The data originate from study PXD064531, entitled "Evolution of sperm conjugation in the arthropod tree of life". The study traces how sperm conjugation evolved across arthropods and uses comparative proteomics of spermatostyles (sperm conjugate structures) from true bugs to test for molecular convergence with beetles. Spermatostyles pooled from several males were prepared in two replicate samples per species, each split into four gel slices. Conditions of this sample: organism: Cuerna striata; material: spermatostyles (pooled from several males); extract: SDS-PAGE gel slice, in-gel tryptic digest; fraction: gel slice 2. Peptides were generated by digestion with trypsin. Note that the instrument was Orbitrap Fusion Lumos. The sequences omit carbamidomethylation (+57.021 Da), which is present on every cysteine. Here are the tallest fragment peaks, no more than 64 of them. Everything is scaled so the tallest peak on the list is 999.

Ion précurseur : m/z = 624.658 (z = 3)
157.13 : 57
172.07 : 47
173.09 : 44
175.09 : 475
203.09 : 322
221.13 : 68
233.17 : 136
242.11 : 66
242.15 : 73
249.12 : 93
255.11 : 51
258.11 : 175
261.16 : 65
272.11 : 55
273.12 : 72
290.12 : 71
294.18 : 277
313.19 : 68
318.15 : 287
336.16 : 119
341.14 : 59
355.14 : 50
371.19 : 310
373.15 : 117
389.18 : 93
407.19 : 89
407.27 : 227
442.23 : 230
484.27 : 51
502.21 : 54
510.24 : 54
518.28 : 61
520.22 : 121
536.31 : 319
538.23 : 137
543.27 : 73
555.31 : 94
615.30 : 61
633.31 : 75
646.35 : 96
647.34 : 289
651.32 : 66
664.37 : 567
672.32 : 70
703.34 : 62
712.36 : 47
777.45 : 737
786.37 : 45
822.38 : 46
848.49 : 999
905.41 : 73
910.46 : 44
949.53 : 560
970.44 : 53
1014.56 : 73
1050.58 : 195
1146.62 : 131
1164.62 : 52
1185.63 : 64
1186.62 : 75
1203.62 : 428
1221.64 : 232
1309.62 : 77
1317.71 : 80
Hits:
1) MASTFIGNTTAIQELFK: 75%
2) MSATFIGNTTAIQEIFK: 20%
Annotation under the best match:
- 294.18: y2
- 407.27: y3
- 536.31: y4
- 664.37: y5
- 777.45: y6
- 848.49: y7
- 949.53: y8
- 1050.58: y9
- 1164.62: y10
- 1221.64: y11
- 203.09: b2
- 290.12: b3
- 538.23: b5
- 651.32: b6
- 822.38: b8
- 646.35: y5-H2O
- 647.34: y5-NH3
- 1146.62: y10-H2O
- 1203.62: y11-H2O
- 1317.71: y12-NH3
- 272.11: b3-H2O
- 373.15: b4-H2O
- 520.22: b5-H2O
- 633.31: b6-H2O
- 905.41: b9-H2O
- 175.09: a2
- 510.24: a5
- 172.07: internal-GN
- 173.09: internal-TA
- 221.13: internal-TF-CO
- 233.17: internal-FI-CO
- 242.15: internal-IQ
- 249.12: internal-TF
- 255.11: internal-GNT-H2O
- 258.11: internal-QE
- 261.16: internal-FI
- 273.12: internal-GNT
- 313.19: internal-AIQ
- 318.15: internal-STF-H2O
- 336.16: internal-STF
- 371.19: internal-IQE
- 407.19: internal-ASTF
- 442.23: internal-AIQE
- 484.27: internal-IQEL